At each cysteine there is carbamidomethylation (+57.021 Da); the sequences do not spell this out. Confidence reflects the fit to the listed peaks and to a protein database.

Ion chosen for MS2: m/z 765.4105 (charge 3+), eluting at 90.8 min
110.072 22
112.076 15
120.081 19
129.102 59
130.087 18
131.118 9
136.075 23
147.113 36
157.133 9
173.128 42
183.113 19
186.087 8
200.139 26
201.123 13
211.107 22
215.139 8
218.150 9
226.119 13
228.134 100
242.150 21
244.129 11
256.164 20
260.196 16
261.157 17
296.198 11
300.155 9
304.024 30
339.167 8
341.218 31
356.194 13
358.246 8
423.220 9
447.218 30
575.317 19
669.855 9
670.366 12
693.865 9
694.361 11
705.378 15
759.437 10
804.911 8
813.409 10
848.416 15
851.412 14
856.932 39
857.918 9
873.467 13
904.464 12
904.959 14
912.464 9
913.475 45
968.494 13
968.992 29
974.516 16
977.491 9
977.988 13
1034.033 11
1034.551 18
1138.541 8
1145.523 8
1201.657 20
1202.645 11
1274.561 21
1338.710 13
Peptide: LNLQLSTDAHNLTNALKGENK, very high
PTMs: none
Molecular formula: C97H164N30O34
Calculated monoisotopic mass: 2293.2026 Da
Matched intensity: 71%
Species: Helicobacter cinaedi
Measured neutral mass: 2293.210 Da
Labelled peaks: Imm-H 110.072; y(1)-H2O 129.102; y(1)-NH3 130.087; y(1) 147.113; LS-CO internal 173.128; LS-H2O internal 183.113; NA internal 186.087; a(2) 200.139; LS internal 201.123; b(2)-NH3 211.107; LT internal 215.139; b(2) 228.134; LQ internal 242.150; y(2)-NH3 244.129; y(2) 261.157; b(3) 341.218; NLQ internal 356.194; y(4) 447.218; y(5) 575.317; y(12) 2+ 669.855; y(13) 2+ 705.378; y(7) 759.437; y(15)-NH3 2+ 804.911; y(15) 2+ 813.409; y(16)-NH3 2+ 848.416; y(16) 2+ 856.932; y(8) 873.467; y(17)-H2O 2+ 904.464; y(17)-NH3 2+ 904.959; y(17) 2+ 913.475; y(18)-H2O 2+ 968.494; y(18)-NH3 2+ 968.992; y(9) 974.516; y(18) 2+ 977.491; y(18) 2+ isotope 977.988; y(19) 2+ 1034.033; y(11) 1201.657; y(12) 1338.710

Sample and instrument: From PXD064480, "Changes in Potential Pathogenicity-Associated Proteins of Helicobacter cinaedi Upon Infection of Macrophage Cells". Organism of origin: Helicobacter cinaedi CCUG 18818 = ATCC BAA-847. Sample details: strain: ATCC BAA-847. Protease for the digest: trypsin. Measured on Q Exactive HF.